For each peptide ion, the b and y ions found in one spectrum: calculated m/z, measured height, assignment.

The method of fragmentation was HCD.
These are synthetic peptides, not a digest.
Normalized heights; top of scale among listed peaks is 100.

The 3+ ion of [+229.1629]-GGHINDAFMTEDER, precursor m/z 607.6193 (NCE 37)
[
• {175.119, 20%} y(1)+
• {241.140, 29%} b(3)++
• {287.192, 2%} b(1)+
• {297.682, 10%} b(4)++
• {304.162, 62%} y(2)+
• {344.213, 17%} b(2)+
• {354.703, 26%} b(5)++
• {412.217, 100%} b(6)++
• {419.188, 7%} y(3)+
• {447.735, 35%} b(7)++
• {481.272, 97%} b(3)+
• {521.269, 3%} b(8)++
• {548.231, 5%} y(4)+
• {594.356, 8%} b(4)+
• {649.279, 22%} y(5)+
• {708.399, 2%} b(5)+
• {780.319, 25%} y(6)+
• {823.426, 6%} b(6)+
• {894.463, 3%} b(7)+
• {927.388, 20%} y(7)+
• {998.425, 12%} y(8)+
• {1113.452, 6%} y(9)+
• {1227.495, 7%} y(10)+
]

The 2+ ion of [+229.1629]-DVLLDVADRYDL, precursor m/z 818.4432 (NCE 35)
[
• {345.197, 55%} b(1)+
• {444.266, 38%} b(2)+
• {557.350, 37%} b(3)+
• {566.293, 34%} y(4)+
• {613.851, 14%} b(9)++
• {670.434, 16%} b(4)+
• {695.382, 11%} b(10)++
• {752.896, 57%} b(11)++
• {785.461, 100%} b(5)+
• {851.426, 53%} y(7)+
• {884.529, 19%} b(6)+
• {966.453, 17%} y(8)+
• {1079.537, 14%} y(9)+
• {1192.621, 10%} y(10)+
• {1291.689, 26%} y(11)+
]

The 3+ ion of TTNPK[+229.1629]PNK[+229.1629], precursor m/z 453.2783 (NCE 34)
[
• {203.103, 16%} b(2)+
• {294.189, 20%} y(3)++
• {376.276, 17%} y(1)+
• {472.818, 13%} y(4)++
• {490.319, 13%} y(2)+
• {521.345, 86%} y(5)++
• {578.366, 33%} y(6)++
• {587.371, 100%} y(3)+
]

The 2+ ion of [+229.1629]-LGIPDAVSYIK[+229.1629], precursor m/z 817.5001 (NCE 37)
[
• {343.254, 26%} b(1)+
• {376.276, 49%} y(1)+
• {400.276, 100%} b(2)+
• {489.360, 24%} y(2)+
• {513.360, 91%} b(3)+
• {561.324, 1%} y(8)++
• {652.423, 18%} y(3)+
• {725.440, 36%} b(5)+
• {739.455, 36%} y(4)+
• {796.477, 15%} b(6)+
• {838.524, 10%} y(5)+
• {895.545, 12%} b(7)+
• {909.561, 32%} y(6)+
• {982.577, 9%} b(8)+
• {1024.588, 5%} y(7)+
• {1121.640, 79%} y(8)+
• {1145.640, 8%} b(9)+
• {1234.724, 3%} y(9)+
• {1258.724, 6%} b(10)+
• {1291.746, 12%} y(10)+
]

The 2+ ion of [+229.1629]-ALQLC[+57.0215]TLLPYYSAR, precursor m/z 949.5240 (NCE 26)
[
• {175.119, 26%} y(1)+
• {246.156, 7%} y(2)+
• {301.207, 50%} b(1)+
• {333.188, 10%} y(3)+
• {414.291, 48%} b(2)+
• {496.251, 8%} y(4)+
• {542.350, 57%} b(3)+
• {655.434, 46%} b(4)+
• {659.315, 3%} y(5)+
• {756.367, 92%} y(6)+
• {815.465, 19%} b(5)+
• {869.452, 30%} y(7)+
• {916.512, 20%} b(6)+
• {982.536, 15%} y(8)+
• {1029.596, 48%} b(7)+
• {1083.583, 23%} y(9)+
• {1142.681, 100%} b(8)+
• {1243.614, 45%} y(10)+
• {1356.698, 33%} y(11)+
• {1402.797, 5%} b(10)+
• {1484.757, 33%} y(12)+
• {1565.860, 4%} b(11)+
• {1597.841, 25%} y(13)+
• {1652.892, 3%} b(12)+
• {1723.929, 5%} b(13)+
]